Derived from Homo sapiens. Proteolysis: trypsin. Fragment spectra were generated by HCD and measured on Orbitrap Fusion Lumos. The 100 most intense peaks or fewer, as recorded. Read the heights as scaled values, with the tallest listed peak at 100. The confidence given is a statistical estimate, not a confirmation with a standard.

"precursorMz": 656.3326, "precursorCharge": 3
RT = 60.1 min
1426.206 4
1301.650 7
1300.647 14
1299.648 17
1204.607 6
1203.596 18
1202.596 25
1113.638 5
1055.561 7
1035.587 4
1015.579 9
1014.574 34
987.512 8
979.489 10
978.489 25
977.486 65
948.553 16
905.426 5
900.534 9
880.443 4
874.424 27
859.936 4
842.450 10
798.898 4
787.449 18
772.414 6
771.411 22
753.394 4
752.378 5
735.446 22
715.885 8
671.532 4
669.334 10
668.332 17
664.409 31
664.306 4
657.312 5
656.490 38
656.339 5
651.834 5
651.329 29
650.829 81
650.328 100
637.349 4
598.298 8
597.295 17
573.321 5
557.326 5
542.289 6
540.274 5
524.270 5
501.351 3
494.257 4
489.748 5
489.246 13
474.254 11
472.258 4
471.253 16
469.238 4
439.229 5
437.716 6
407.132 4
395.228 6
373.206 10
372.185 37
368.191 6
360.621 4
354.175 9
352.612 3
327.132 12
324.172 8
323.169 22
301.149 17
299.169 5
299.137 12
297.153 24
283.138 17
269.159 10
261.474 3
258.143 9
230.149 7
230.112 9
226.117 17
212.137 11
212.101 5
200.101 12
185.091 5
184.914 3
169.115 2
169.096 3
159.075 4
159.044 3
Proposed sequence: [Carbamidomethyl]-ATAAPAGAPPQPQDLEFTK [favoured]
Measured neutral mass: 1965.976 Da
Interpreted peaks: 650.328 -> y11^2+ | 650.829 -> y11^2+ 13C | 977.486 -> y8 | 372.185 -> b4 | 651.329 -> y11^2+ 13C2 | 978.489 -> y8 13C | 1202.596 -> y10 | 297.153 -> int APAG | 323.169 -> int PPQ | 1203.596 -> y10 13C | 226.117 -> int PQ | 283.138 -> b3-H2O | 1299.648 -> y11 | 668.332 -> b8 | 597.295 -> b7 | 301.149 -> b3 | 1300.647 -> y11 13C | 489.246 -> y8^2+ | 200.101 -> int AGA | 979.489 -> y8 13C2 | 669.334 -> b8 13C | 230.112 -> b2 | 354.175 -> b4-H2O | 598.298 -> b7 13C | 324.172 -> int PPQ 13C | 1301.650 -> y11 13C2 | 230.149 -> y2-H2O | 1204.607 -> y10 13C2 | 395.228 -> y3 | 752.378 -> y6 | 540.274 -> b6 | 524.270 -> y4 | 212.101 -> b2-H2O | 651.834 -> y11^2+ 13C3 | 489.748 -> y8^2+ 13C | 880.443 -> y7 | 469.238 -> b5 | 637.349 -> y5 | 169.096 -> int AP